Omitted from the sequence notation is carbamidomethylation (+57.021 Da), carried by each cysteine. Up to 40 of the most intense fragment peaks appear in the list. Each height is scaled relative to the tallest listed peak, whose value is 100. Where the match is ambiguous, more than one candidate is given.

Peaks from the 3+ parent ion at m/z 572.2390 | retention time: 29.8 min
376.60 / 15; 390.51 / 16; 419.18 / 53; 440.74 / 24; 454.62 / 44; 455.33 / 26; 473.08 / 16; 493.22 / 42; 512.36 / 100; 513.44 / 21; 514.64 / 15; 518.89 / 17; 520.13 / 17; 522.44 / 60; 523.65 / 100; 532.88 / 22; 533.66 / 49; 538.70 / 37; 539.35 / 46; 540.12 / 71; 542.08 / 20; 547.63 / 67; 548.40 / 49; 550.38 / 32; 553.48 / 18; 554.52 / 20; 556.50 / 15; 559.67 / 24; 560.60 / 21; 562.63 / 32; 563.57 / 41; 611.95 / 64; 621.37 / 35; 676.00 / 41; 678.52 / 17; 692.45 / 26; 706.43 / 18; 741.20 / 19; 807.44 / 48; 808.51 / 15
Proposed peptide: RHS[+79.9663]GDFGADAQGAMSK (confidence 99%)
Modifications: phosphorylation on S3
Chemical formula: C66H104N23O27PS
Error: +1.2 ppm
Matched intensity: 37%
Backbone bonds with an ion: 7 of 15
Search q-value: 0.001
Taxon: Mus musculus
Observed mass: 1713.695 Da
Fragment ions: 454.62 b8++, 493.22 y5, 512.36 b9++, 542.08 y11++, 547.63 b10++, 611.95 b11++, 621.37 y6, 676.00 b13++, 692.45 y7, 741.20 b14++, 807.44 y8, 808.51 y8 isotope

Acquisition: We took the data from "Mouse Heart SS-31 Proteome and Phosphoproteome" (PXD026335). Sample source (organism): Mus musculus. Sample details: material: heart; extract: phosphopeptide enrichment (Fe-IMAC); method: LTQ Orbitrap Velos, CID ion trap MS/MS. Digestion enzyme: trypsin. These are CID spectra. Fragment masses are of low resolution, good to about 0.5 m/z.